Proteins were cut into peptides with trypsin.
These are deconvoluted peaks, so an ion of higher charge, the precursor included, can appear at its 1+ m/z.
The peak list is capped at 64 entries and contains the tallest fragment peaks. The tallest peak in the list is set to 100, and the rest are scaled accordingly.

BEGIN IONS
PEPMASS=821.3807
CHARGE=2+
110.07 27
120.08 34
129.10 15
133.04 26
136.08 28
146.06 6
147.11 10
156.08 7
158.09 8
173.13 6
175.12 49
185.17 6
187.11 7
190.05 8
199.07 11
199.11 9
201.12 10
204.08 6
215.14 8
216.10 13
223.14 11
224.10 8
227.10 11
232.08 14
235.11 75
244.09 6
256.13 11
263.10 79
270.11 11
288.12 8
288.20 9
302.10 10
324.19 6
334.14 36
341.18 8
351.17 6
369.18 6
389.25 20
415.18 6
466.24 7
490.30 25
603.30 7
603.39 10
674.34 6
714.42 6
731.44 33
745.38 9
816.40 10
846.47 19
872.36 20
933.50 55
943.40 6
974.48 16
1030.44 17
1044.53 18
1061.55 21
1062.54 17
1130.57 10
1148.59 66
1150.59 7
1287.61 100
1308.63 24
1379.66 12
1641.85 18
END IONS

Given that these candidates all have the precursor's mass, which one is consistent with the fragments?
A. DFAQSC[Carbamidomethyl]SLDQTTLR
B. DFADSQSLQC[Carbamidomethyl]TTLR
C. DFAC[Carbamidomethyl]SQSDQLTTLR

Result: C, DFAC[Carbamidomethyl]SQSDQLTTLR. Compare the matched b and y ions: 10 for A, 8 for B and 14 for C.

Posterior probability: 99%
Assigned peaks:
b2: 263.10
a2: 235.11
y10: 1148.59
y8: 933.50
y1: 175.12
b3: 334.14
immonium F: 120.08
y6: 731.44
immonium C(cam): 133.04
y4: 490.30
y11: 1308.63
y9: 1061.55
y3: 389.25
y7: 846.47
y9-NH3: 1044.53
internal AC[Carbamidomethyl]: 232.08
internal SQ: 216.10
y12: 1379.66
y10-H2O: 1130.57
y5: 603.39
y2: 288.20
y1-NH3: 158.09
internal LT: 215.14
internal DQ: 244.09
internal AC[Carbamidomethyl]-CO: 204.08